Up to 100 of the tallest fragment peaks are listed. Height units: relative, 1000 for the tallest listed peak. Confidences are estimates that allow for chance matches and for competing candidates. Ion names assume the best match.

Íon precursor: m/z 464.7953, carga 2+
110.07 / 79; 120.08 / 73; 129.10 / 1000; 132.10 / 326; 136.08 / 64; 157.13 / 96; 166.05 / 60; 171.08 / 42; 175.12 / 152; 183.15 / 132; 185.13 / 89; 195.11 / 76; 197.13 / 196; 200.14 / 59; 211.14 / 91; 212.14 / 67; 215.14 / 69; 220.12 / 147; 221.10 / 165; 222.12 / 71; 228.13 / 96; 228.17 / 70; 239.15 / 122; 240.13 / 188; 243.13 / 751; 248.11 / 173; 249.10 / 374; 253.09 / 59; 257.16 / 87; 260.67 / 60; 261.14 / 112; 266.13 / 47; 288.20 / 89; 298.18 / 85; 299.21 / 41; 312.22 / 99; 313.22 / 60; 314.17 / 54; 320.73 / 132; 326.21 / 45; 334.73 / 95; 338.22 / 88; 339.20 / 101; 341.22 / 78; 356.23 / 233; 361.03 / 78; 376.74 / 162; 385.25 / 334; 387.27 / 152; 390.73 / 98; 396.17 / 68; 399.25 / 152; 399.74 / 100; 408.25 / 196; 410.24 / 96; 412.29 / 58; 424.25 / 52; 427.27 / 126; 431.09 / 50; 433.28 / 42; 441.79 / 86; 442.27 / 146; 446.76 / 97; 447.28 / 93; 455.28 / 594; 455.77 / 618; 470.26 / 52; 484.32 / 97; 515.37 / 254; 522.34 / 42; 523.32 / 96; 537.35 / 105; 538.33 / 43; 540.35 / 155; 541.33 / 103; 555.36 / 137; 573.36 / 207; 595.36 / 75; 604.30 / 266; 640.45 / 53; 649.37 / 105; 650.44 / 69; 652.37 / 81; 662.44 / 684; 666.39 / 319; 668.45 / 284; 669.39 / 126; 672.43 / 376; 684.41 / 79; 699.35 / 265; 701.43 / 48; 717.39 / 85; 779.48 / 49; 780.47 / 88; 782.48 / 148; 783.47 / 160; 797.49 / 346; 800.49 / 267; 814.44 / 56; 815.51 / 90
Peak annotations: y1 +I = 132.10 | y2 +E = 261.14 | y5 +KAL = 573.36 | y6 +V = 672.43 | y7 +Q = 800.49 | b2 +KQ = 257.16 | b3 +V = 356.23 | b4 +K = 484.32 | b5 +A = 555.36 | b6 +L = 668.45 | b6(2+) = 334.73 | b7 +E = 797.49 | b7(2+) = 399.25 | y2-H2O = 243.13 | y7-H2O = 782.48 | y7-NH3 = 783.47 | b2-H2O = 239.15 | b2-NH3 = 240.13 | b3-H2O = 338.22 | b3-NH3 = 339.20 | b5-H2O = 537.35 | b5-NH3 = 538.33 | b6-H2O = 650.44 | b6-NH3(2+) = 326.21 | b7-H2O = 779.48 | b7-NH3 = 780.47 | b7-NH3(2+) = 390.73 | a6 = 640.45 | VKA internal = 299.21 | KAL internal = 313.22 | ALE internal = 314.17 | VKAL internal = 412.29 | QVKA internal = 427.27 | KALE internal = 442.27
First choice: KQVKALEI
Match confidence: 99%
PTMs: none | Elemental formula: C42H77N11O12 | Backbone bonds with an ion: 7 of 7 | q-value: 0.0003 | From protein: A-kinase anchor protein 9 (AKAP9, Q99996) | Species: Homo sapiens | Order not shown by the fragments: none

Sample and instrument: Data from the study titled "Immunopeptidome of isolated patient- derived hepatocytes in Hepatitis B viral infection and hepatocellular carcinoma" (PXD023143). This sample is of Homo sapiens origin. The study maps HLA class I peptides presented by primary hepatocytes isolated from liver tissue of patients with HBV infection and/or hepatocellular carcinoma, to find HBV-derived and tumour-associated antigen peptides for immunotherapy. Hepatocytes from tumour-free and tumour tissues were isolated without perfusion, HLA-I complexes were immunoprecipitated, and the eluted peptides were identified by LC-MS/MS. Sample conditions: extract: HLA-I bound peptides (immunoprecipitation). The peptides under study were measured in the absence of a protease digestion step. The measurements used Orbitrap Fusion Lumos as the mass spectrometer and HCD for fragmentation.